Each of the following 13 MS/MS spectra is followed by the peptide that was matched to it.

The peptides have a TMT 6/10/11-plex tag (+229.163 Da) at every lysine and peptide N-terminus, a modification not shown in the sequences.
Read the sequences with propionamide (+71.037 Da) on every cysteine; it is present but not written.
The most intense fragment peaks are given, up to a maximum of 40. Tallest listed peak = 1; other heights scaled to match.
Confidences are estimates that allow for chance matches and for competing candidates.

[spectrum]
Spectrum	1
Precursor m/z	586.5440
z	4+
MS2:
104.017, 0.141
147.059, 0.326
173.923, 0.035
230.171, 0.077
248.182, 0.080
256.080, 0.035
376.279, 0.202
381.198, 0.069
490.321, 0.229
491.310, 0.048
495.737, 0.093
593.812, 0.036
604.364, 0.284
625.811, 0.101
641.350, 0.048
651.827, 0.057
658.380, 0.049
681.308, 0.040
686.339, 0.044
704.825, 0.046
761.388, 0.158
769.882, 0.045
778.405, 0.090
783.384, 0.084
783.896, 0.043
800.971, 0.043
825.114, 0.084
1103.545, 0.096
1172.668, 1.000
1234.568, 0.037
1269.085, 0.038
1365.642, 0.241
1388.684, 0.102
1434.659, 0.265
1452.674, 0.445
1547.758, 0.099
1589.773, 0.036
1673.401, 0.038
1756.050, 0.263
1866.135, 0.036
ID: M[+15.9949]HESLM[+15.9949]LFDSICNNK
Confidence: 0.98
Explained intensity: 50%
Bond coverage: 9 of 14
Order not fixed by the main ion series: M1-M6
Annotated peaks:
230.17,tag ion
376.28,y1
381.20,y4-NH3++
490.32,y2
495.74,b6++
604.36,y3
625.81,b8++
761.39,y4-NH3
778.41,y4
783.38,b11++
1103.55,b7
1365.64,b9
1388.68,b10-CH4SO
1434.66,b10-H2O
1452.67,b10
1547.76,b11-H2O

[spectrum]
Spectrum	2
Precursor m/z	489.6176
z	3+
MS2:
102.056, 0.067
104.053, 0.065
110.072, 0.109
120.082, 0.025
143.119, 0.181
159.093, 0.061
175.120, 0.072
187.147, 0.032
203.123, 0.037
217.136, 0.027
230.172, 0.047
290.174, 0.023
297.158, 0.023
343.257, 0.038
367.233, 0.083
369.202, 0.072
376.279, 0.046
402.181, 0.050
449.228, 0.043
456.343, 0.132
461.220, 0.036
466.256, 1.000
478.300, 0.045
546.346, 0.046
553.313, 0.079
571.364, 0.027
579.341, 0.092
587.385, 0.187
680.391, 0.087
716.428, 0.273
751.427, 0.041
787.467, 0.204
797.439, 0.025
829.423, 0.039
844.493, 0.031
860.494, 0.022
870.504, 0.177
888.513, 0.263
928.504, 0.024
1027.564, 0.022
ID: LLMEATLPGHR
Confidence: 0.99
Explained intensity: 76%
Bond coverage: 9 of 10
Order not fixed by the main ion series: G9-H10
Annotated peaks:
102.06,imm E
104.05,imm M
110.07,imm H
175.12,y1
230.17,tag ion
290.17,y5++
343.26,b1
369.20,y3
449.23,y4-NH3
456.34,b2
466.26,y4
579.34,y5
587.39,b3
680.39,y6
716.43,b4
751.43,y7
787.47,b5
870.50,b6-H2O
888.51,b6

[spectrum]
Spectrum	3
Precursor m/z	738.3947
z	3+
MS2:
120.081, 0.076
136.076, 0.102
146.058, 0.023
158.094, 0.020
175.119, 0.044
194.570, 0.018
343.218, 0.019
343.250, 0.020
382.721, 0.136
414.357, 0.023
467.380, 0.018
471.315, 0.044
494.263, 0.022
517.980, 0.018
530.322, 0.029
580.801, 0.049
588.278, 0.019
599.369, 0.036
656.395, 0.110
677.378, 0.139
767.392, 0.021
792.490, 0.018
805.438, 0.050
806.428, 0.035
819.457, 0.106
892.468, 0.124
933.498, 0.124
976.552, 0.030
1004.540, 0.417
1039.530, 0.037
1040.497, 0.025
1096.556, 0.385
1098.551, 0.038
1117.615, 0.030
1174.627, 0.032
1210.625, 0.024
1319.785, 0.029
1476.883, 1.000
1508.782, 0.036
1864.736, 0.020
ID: LQQGYNAIGFSQGGQFLR
Confidence: 0.99
Explained intensity: 53%
Bond coverage: 13 of 17
Order not fixed by the main ion series: G13-L17
Annotated peaks:
120.08,imm F
136.08,imm Y
158.09,y1-NH3
175.12,y1
343.25,b1
471.32,b2
599.37,b3
656.40,b4
677.38,y6
805.44,y7
819.46,b5
892.47,y8
933.50,b6
1004.54,b7
1039.53,y9
1096.56,y10
1117.62,b8
1174.63,b9

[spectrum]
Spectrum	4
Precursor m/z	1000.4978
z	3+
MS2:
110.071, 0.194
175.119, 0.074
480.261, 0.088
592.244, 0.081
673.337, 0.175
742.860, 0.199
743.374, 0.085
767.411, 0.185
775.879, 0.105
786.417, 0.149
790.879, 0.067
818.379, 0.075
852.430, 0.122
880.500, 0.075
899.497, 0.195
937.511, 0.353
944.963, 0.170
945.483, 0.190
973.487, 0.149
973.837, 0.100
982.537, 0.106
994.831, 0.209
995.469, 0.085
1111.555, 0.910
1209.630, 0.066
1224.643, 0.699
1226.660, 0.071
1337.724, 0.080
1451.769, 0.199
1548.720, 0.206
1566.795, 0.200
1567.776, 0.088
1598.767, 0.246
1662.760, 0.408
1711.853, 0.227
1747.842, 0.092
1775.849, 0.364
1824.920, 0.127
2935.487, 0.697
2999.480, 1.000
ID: ADQELLM[+15.9949]YSHDNIICGITSVAFSR
Confidence: 0.99
Explained intensity: 75%
Bond coverage: 13 of 23
Order not fixed by the main ion series: A1-E4, M7-S9, G16-I17, T18-V20, A21-S23
Annotated peaks:
110.07,imm H
175.12,y1
480.26,y4
673.34,b4
767.41,y7
786.42,b5
852.43,y15++
899.50,b6
937.51,y9
944.96,b14++
982.54,b7-CH4SO
994.83,precursor-NH3+++
1111.56,y10
1224.64,y11
1337.72,y12
1451.77,y13
1548.72,b11
1566.80,y14
1598.77,b12-CH4SO
1662.76,b12
1711.85,b13-CH4SO
1747.84,a13
1775.85,b13
2999.48,precursor

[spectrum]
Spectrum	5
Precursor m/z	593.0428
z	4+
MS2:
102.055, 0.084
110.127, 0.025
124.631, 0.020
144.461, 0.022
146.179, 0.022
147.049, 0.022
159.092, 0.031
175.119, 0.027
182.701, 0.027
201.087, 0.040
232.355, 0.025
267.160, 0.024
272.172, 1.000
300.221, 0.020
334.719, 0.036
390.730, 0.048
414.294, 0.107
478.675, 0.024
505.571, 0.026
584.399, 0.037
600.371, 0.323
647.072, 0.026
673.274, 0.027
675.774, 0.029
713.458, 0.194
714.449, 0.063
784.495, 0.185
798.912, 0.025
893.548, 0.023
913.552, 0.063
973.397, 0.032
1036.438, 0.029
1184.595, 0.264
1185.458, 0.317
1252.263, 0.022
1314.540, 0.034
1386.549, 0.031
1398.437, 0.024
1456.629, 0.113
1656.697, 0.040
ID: LAWLAEPDAHSHFDYDPR
Confidence: 0.90
Explained intensity: 61%
Bond coverage: 7 of 17
Order not fixed by the main ion series: L1-A2, P7-D16
Annotated peaks:
102.06,imm E
159.09,imm W
175.12,y1
201.09,internal AE
272.17,y2
414.29,b2
600.37,b3
713.46,b4
784.50,b5
1456.63,y12
1656.70,y14

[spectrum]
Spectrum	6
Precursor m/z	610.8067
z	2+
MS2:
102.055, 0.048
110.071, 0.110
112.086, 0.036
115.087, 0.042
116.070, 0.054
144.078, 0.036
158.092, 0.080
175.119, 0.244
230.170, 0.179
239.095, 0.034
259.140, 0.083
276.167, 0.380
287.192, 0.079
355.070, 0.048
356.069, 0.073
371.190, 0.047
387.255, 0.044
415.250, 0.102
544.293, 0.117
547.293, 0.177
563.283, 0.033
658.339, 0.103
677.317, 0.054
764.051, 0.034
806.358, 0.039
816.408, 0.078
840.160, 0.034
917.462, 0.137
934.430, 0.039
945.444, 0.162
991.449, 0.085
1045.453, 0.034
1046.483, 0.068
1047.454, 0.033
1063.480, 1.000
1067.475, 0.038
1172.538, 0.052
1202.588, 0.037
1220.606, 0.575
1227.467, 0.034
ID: GQENTGETR
Confidence: 0.99
Explained intensity: 54%
Bond coverage: 7 of 8
Order not fixed by the main ion series: T5-G6
Annotated peaks:
102.06,imm E
112.09,imm R-NH3
158.09,y1-NH3
175.12,y1
230.17,tag ion
259.14,y2-NH3
276.17,y2
287.19,b1
387.26,a2
415.25,b2
544.29,b3
563.28,y5
658.34,b4
677.32,y6
806.36,y7
816.41,b6
934.43,y8
945.44,b7
1046.48,b8
1220.61,precursor

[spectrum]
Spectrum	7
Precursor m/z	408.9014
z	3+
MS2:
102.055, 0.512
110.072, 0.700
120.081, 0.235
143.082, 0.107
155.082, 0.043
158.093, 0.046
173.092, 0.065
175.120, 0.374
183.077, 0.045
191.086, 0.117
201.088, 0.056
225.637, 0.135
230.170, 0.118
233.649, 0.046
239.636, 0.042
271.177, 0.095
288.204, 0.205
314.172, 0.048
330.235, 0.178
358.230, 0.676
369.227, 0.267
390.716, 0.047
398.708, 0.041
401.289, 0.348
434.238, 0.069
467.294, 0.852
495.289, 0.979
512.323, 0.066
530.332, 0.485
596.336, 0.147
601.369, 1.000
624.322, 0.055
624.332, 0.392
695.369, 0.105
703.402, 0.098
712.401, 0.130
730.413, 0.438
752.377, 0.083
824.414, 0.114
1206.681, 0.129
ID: QHEAELLR
Confidence: 0.99
Explained intensity: 86%
Bond coverage: 7 of 7
Order not fixed by the main ion series: none
Annotated peaks:
102.06,imm E
110.07,imm H
158.09,y1-NH3
173.09,internal EA-CO
175.12,y1
183.08,internal EA-H2O
201.09,internal EA
230.17,tag ion
239.64,b2-NH3++
271.18,y2-NH3
288.20,y2
314.17,internal AEL
330.24,a1
358.23,b1
401.29,y3
434.24,y7++
467.29,a2
495.29,b2
512.32,y4-H2O
530.33,y4
596.34,a3
601.37,y5
624.33,b3
695.37,b4
712.40,y6-H2O
730.41,y6
824.41,b5

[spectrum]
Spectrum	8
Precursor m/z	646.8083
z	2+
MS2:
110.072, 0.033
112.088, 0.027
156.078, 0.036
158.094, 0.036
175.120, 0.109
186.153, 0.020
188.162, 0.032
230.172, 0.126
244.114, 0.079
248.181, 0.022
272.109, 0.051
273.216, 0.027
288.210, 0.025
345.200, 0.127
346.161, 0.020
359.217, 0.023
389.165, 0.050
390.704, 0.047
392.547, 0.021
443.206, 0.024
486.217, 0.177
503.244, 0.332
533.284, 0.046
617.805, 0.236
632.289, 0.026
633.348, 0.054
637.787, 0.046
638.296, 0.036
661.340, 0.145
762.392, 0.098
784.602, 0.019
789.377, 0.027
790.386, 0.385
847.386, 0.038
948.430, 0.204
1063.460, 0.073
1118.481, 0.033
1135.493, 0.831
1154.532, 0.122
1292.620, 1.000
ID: DTSQEPCGR
Confidence: 0.99
Explained intensity: 62%
Bond coverage: 6 of 8
Order not fixed by the main ion series: P6-G8
Annotated peaks:
112.09,imm R-NH3
158.09,y1-NH3
175.12,y1
230.17,tag ion
345.20,b1
389.17,y3-NH3
486.22,y4-NH3
503.24,y4
533.28,b3
632.29,y5
633.35,a4
638.30,precursor-NH3++
661.34,b4
762.39,a5
790.39,b5
847.39,y7
948.43,y8
1292.62,precursor

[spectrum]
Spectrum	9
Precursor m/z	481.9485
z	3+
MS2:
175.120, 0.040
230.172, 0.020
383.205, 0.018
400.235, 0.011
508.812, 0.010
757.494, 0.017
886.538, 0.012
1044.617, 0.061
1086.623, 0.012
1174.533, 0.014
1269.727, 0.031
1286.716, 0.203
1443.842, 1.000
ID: QAEEKPQR
Confidence: 0.90
Explained intensity: 84%
Bond coverage: 5 of 7
Order not fixed by the main ion series: A2-E3, P6-Q7
Annotated peaks:
175.12,y1
230.17,tag ion
383.21,y3-NH3
400.24,y3
757.49,y4
886.54,y5
1044.62,b5
1086.62,y7
1269.73,b7
1443.84,precursor

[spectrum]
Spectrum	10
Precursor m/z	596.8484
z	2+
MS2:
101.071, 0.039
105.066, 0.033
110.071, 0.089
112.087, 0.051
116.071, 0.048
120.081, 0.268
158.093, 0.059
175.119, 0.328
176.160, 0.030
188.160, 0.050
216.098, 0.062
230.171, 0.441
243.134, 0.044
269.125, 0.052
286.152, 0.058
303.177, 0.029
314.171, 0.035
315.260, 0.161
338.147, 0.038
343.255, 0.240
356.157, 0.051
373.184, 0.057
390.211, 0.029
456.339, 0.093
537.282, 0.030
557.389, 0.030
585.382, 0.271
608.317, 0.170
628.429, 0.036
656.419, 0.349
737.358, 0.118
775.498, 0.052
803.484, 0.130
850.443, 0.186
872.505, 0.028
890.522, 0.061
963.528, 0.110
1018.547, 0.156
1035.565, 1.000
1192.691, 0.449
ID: LIEAFSQR
Confidence: 0.99
Explained intensity: 70%
Bond coverage: 7 of 7
Order not fixed by the main ion series: none
Annotated peaks:
101.07,imm Q
112.09,imm R-NH3
120.08,imm F
158.09,y1-NH3
175.12,y1
216.10,internal SQ
230.17,tag ion
243.13,internal IE
286.15,y2-NH3
303.18,y2
314.17,internal IEA
315.26,a1
343.26,b1
373.18,y3-NH3
390.21,y3
456.34,b2
537.28,y4
557.39,a3
585.38,b3
608.32,y5
656.42,b4
737.36,y6
775.50,a5
803.48,b5
850.44,y7
872.51,b6-H2O
890.52,b6
1192.69,precursor

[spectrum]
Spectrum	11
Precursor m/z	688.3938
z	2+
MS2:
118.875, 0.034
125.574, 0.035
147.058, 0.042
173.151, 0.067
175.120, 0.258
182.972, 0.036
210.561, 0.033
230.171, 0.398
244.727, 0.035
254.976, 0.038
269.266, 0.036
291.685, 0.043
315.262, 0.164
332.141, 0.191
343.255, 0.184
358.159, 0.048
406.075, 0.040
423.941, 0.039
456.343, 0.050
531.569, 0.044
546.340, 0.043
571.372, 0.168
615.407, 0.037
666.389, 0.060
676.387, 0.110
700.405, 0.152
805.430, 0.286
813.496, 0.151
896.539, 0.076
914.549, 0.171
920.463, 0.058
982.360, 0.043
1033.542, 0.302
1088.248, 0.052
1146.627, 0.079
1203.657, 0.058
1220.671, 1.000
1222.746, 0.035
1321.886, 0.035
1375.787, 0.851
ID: ILDELTLCR
Confidence: 0.99
Explained intensity: 64%
Bond coverage: 7 of 8
Order not fixed by the main ion series: L7-C8
Annotated peaks:
175.12,y1
230.17,tag ion
315.26,a1
332.14,y2-NH3
343.26,b1
456.34,b2
571.37,b3
676.39,y5
700.41,b4
805.43,y6
813.50,b5
896.54,b6-H2O
914.55,b6
920.46,y7
1033.54,y8
1375.79,precursor

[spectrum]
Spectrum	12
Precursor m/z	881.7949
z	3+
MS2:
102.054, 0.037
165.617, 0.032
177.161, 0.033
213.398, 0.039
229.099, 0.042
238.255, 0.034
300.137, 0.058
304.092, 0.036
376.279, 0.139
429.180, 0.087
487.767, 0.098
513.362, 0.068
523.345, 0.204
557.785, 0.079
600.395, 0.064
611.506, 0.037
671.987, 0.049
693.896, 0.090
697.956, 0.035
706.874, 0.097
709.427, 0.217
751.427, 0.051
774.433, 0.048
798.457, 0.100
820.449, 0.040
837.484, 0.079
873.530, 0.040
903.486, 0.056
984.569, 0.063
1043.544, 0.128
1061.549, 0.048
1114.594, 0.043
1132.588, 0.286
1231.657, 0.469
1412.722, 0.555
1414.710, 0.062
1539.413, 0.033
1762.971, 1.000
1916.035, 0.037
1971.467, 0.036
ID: GILSCEASAVPMAEFQWFK
Confidence: 0.99
Explained intensity: 58%
Bond coverage: 11 of 18
Order not fixed by the main ion series: G1-L3, A7-S8, P11-F15
Annotated peaks:
102.05,imm E
229.10,internal PM
300.14,internal PMA
376.28,y1
429.18,internal PMAE
513.36,b3
523.35,y2
600.40,b4
706.87,y9++
709.43,y3
774.43,b5
820.45,y4-NH3
837.48,y4
903.49,b6
1043.54,b8-H2O
1061.55,b8
1114.59,b9-H2O
1132.59,b9
1231.66,b10
1412.72,y9

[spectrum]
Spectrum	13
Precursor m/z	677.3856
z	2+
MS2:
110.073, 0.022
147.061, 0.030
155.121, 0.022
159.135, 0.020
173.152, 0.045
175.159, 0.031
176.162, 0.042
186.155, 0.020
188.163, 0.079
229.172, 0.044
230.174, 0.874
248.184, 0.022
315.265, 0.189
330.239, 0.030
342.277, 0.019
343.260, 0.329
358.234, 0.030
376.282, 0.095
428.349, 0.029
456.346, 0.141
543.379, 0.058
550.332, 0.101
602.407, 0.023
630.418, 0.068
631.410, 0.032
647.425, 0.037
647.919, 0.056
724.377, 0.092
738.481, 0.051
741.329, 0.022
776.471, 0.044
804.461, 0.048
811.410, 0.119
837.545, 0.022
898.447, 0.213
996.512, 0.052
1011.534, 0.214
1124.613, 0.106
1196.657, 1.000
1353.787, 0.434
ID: LLSSCCK
Confidence: 0.90
Could also be: ILSSCCK (0.10)
These differ only by I and L, which have the same mass.
Explained intensity: 62%
Bond coverage: 6 of 6
Order not fixed by the main ion series: none
Annotated peaks (best match):
230.17,tag ion
315.27,a1
343.26,b1
376.28,y1
428.35,a2
456.35,b2
543.38,b3
550.33,y2
630.42,b4
724.38,y3
776.47,a5
804.46,b5
811.41,y4
898.45,y5
1011.53,y6
1353.79,precursor

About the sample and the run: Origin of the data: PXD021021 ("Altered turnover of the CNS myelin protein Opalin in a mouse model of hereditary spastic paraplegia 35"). The biological material was derived from Mus musculus. Protease: trypsin. Spectrometer: LTQ Orbitrap Velos. Processing: isotope clusters collapsed and converted to charge 1; other peaks left as measured.